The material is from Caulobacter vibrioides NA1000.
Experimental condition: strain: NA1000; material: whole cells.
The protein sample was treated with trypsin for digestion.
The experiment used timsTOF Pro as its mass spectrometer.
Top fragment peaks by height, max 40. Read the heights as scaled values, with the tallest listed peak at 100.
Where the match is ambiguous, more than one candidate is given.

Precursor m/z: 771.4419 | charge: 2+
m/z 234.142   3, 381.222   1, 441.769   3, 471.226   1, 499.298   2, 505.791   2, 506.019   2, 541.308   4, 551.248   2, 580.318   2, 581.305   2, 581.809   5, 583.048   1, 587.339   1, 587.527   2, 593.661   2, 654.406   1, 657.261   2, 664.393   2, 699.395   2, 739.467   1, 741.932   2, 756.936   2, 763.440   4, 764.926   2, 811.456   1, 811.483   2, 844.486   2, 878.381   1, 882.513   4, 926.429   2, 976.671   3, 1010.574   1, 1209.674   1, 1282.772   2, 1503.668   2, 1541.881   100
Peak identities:
234.142  y2
499.298  b4
505.791  b9^2+
541.308  b10^2+
811.483  b7
844.486  y9
882.513  b8
1010.574  b9
1209.674  b12
1541.881  parent
Top candidate: RLTQAQLAQAAGVSK
Confidence: 0.90
Modifications: none; Calculated monoisotopic mass: 1540.8685 Da; Error: +0.5 ppm; Cleavages seen: 8 of 14; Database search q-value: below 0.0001; Source protein: HTH cro/C1-type domain-containing protein (CCNA_02859, A0A0H3CAW1); Position in protein: 28-42; Residues whose order the peaks leave open: R1-Q4, A5-Q6, A11-G12, S14-K15